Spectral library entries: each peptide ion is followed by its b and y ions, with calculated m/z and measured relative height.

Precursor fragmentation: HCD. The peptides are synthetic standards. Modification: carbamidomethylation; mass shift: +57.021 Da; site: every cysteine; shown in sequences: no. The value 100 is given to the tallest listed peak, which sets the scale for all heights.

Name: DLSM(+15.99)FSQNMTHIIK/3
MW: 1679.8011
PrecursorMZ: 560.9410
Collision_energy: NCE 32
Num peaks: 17
147.113 93 y1
187.144 29 y3++
229.118 100 b2
260.197 79 y2
316.150 36 b3
373.281 36 y3
510.340 50 y4
536.284 36 y9++
609.819 79 y10++
611.388 71 y5
683.336 29 y11++
726.852 71 y12++
742.428 43 y6
856.471 86 y7
984.530 43 y8
1071.562 64 y9
1218.630 43 y10

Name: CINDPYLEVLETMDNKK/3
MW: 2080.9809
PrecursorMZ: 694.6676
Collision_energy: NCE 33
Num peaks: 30
147.113 27 y1
274.122 48 b2
275.208 12 y2
388.165 18 b3
389.251 36 y3
433.208 9 y7++
489.750 15 y8++
503.192 21 b4
504.278 27 y4
539.284 9 y9++
600.245 15 b5
603.805 6 y10++
635.318 27 y5
660.347 9 y11++
736.366 73 y6
741.879 6 y12++
763.308 52 b6
790.405 94 y13++
847.919 15 y14++
865.408 91 y7
876.392 21 b7
904.940 24 y15++
961.482 12 y16++
978.492 100 y8
1005.435 42 b8
1077.561 45 y9
1104.503 12 b9
1206.604 48 y10
1319.688 27 y11
1482.751 9 y12

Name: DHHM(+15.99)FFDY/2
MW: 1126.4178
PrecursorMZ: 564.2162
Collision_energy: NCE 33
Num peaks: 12
182.081 100 y1
253.093 22 b2
269.097 19 b4++
297.108 56 y2
342.632 31 b5++
390.152 61 b3
416.166 14 b6++
473.679 47 b7++
537.187 68 b4
684.256 59 b5
831.324 20 b6
946.351 20 b7

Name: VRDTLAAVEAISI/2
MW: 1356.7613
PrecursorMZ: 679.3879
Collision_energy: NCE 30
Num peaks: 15
132.102 9 y1
219.134 61 y2
332.218 5 y3
364.208 17 b7++
413.743 44 b8++
478.264 69 b9++
513.783 29 b10++
585.336 5 b5
613.841 12 b12++
656.373 11 b6
727.410 44 b7
826.478 40 b8
955.521 43 b9
1026.558 100 b10
1139.642 46 b11

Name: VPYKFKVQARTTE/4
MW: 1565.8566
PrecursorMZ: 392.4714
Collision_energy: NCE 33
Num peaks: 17
148.060 67 y1
197.128 6 b2
249.108 6 y2
382.229 20 b6++
403.231 7 y10+++
466.762 33 y8++
489.937 61 y12+++
506.257 15 y4
531.311 19 b9++
540.296 48 y9++
577.294 48 y5
604.343 100 y10++
685.875 82 y11++
705.353 98 y6
804.421 87 y7
932.516 58 y8
1079.584 60 y9

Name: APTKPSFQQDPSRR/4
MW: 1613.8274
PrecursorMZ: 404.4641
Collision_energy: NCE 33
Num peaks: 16
169.097 3 b2
175.119 16 y1
258.156 96 y4++
379.699 6 y6++
406.539 5 y10+++
418.252 2 y3
443.728 8 y7++
449.237 4 y11+++
482.920 1 y12+++
515.305 29 y4
517.262 6 y8++
560.778 11 y9++
609.305 100 y10++
630.332 1 y5
673.352 7 y11++
723.876 8 y12++

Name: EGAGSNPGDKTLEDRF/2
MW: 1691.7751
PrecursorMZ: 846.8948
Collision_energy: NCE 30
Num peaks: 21
187.071 5 b2
322.187 27 y2
437.214 24 y3
516.205 8 b6
566.257 15 y4
589.296 38 y10++
646.318 21 y11++
679.341 10 y5
689.833 8 y12++
718.344 27 y13++
753.863 18 y14++
764.355 16 b15++
780.389 24 y6
782.374 22 y15++
785.306 6 b9
908.484 28 y7
1023.511 8 y8
1080.532 14 y9
1127.533 5 b12
1177.585 100 y10
1291.628 13 y11

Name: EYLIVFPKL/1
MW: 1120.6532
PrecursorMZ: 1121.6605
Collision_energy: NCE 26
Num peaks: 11
260.197 13 y2
293.113 8 b2
357.250 87 y3
406.197 45 b3
504.318 100 y4
519.281 46 b4
603.386 34 y5
618.350 62 b5
716.471 10 y6
765.418 64 b6
829.555 6 y7

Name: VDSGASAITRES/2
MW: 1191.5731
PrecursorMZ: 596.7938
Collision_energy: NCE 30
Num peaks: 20
106.050 2 y1
215.103 49 b2
235.092 2 y2
302.135 10 b3
359.156 4 b4
391.194 12 y3
430.193 10 b5
489.746 4 y10++
492.241 42 y4
517.225 2 b6
544.273 3 b11++
605.325 48 y5
676.362 46 y6
701.346 1 b8
763.394 100 y7
834.432 23 y8
891.453 31 y9
958.495 3 b10
978.485 56 y10
1093.512 25 y11

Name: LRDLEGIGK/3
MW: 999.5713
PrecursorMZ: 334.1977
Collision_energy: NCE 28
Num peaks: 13
147.113 16 y1
159.113 2 y3++
193.113 13 b3++
204.134 85 y2
270.192 7 b2
317.218 11 y3
374.240 50 y4
385.219 100 b3
444.251 5 y8++
498.303 58 b4
503.282 10 y5
627.346 8 b5
684.367 16 b6